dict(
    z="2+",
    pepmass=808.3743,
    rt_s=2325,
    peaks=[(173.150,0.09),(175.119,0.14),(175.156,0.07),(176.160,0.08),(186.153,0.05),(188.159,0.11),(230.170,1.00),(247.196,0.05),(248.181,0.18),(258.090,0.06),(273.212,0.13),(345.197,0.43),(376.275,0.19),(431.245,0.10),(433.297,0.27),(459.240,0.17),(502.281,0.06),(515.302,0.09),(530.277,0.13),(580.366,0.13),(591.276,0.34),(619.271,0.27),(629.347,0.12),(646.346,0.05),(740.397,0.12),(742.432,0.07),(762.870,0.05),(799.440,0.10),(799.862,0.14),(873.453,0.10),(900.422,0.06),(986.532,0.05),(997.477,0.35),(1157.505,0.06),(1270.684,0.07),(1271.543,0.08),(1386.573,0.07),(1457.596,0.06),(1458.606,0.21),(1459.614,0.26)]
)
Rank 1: (tmt)-DNC(cam)PC(cam)C(cam)FGK(tmt), probability 0.99
Calculated monoisotopic mass: 1614.7359 Da | Bonds covered: 8 of 8 | Species: Oreochromis niloticus | Neutral mass: 1614.734 Da | Order taken from the database: none
Ion assignments:
  376.275 y1
  433.297 y2
  580.366 y3
  740.397 y4
  900.422 y5
  997.477 y6
  1157.505 y7
  1271.543 y8
  345.197 b1
  459.240 b2
  619.271 b3
  431.245 a2
  591.276 a3
  799.862 p-NH3++
  258.090 internal C(cam)P
  230.170 tag ion
Another precursor seems to contribute: (tmt)-DGQVIGIGAGQQSR (2+, m/z 807.94): y1 175.119, b3 530.277, b4 629.347, b5 742.432, y9 873.453, y10 986.532, y13 1270.684

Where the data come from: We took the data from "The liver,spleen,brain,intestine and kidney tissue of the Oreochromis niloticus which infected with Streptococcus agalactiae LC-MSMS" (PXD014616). Species of origin: Oreochromis niloticus niloticus. Conditions of this sample: fraction: 10. Protease: trypsin. Fragmentation was carried out by HCD, with Q Exactive as the instrument.